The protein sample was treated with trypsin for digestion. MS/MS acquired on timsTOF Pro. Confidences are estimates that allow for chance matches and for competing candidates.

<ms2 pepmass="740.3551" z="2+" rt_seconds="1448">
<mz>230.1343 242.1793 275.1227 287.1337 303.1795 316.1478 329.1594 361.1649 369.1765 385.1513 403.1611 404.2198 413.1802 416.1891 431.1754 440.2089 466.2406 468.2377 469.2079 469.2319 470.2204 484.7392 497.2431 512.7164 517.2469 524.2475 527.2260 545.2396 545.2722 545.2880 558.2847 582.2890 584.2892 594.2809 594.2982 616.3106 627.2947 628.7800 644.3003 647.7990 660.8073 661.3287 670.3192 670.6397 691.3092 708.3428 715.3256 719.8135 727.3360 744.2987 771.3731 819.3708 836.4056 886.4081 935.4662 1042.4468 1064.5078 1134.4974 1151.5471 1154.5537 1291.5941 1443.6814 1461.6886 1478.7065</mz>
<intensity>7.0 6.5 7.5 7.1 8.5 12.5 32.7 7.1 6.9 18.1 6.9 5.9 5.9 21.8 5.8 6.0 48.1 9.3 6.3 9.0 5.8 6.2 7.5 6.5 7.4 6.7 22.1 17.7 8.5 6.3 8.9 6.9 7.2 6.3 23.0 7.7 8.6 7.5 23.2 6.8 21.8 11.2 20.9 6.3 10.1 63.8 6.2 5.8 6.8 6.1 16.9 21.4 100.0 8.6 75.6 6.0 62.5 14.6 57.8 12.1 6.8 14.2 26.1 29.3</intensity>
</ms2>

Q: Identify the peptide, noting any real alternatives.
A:
* AAWSEVQNQYQR (99%)

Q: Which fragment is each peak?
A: 836.41 (y6), 935.47 (y7), 708.34 (y5), 1064.51 (y8), 1151.55 (y9), 466.24 (y3), 329.16 (b3), 644.30 (b6), 594.30 (y4), 527.23 (b5-H2O), 416.19 (b4), 660.81 (y10-NH3(2+)), 819.37 (y6-NH3), 385.15 (WSE-H2O internal), 545.24 (b5), 1134.50 (y9-NH3), 316.15 (SEV internal), 691.31 (y5-NH3), 468.24 (y7(2+)), 886.41 (b8), 303.18 (y2), 616.31 (a6), 403.16 (WSE internal), 524.25 (y8-NH3(2+))

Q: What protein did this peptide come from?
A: LemA hypothetical (lemA, Q57B67), residues 45 to 56.

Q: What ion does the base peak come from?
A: m/z 836.4056 = y6; the last 6 residues (QNQYQR), charge 1+.

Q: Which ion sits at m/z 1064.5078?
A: At m/z 1064.5078: y8, corresponding to the last 8 residues (EVQNQYQR), charge 1+.

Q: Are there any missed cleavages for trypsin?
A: None.